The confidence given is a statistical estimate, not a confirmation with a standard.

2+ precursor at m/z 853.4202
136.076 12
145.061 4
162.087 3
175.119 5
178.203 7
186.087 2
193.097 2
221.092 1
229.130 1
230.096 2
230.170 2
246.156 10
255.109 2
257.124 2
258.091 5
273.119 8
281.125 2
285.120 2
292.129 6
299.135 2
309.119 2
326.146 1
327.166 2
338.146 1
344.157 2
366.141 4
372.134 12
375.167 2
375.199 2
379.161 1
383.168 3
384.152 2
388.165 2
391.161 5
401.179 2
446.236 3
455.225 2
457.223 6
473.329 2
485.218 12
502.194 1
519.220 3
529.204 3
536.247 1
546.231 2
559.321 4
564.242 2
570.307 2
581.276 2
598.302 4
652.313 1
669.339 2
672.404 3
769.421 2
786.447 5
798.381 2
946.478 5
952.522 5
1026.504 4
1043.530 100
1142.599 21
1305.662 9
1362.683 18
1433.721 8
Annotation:
175.119,y1
246.156,y2
375.199,y3
446.236,y4
559.321,y5
672.404,y6
786.447,y7
946.478,y8
1043.530,y9
1142.599,y10
1305.662,y11
1362.683,y12
1433.721,y13
145.061,b2
273.119,b3
344.157,b4
401.179,b5
564.242,b6
229.130,y2-NH3
769.421,y7-NH3
1026.504,y9-NH3
255.109,b3-H2O
326.146,b4-H2O
383.168,b5-H2O
384.152,b5-NH3
546.231,b6-H2O
536.247,a6
186.087,int GQ
193.097,int GY-CO
221.092,int GY
230.096,int PC(+57.02)-CO
257.124,int GQA
258.091,int PC(+57.02)
292.129,int AGY
372.134,int PC(+57.02)N
388.165,int C(+57.02)NI
485.218,int PC(+57.02)NI
598.302,int PC(+57.02)NIL
669.339,int PC(+57.02)NILA
136.076,imm Y
Match: SGQAGYVPC(+57.02)NILAEAR
Conf.: 99%
PTMs: carbamidomethylation on C9; Calculated mass: 1704.8254 Da; Matched intensity: 82%; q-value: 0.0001; Protein: Epidermal growth factor receptor kinase substrate 8-like protein 2 (Eps8l2, Q99K30); Location: 538-553; Organism: Mus musculus; Measured neutral mass: 1704.826 Da

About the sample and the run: Sample from Mus musculus. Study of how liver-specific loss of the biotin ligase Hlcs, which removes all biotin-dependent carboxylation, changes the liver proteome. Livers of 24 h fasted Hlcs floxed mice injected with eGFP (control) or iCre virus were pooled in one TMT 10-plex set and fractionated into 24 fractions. Recorded for this sample: run type: fraction series; material: liver; genotype: Hlcs floxed; time: 24 h fasted; tmt mix: eGFP-injected control and iCre-injected Hlcs liver knockout; fraction: 9. The protease here was trypsin. Measured on Orbitrap Fusion Lumos (HCD).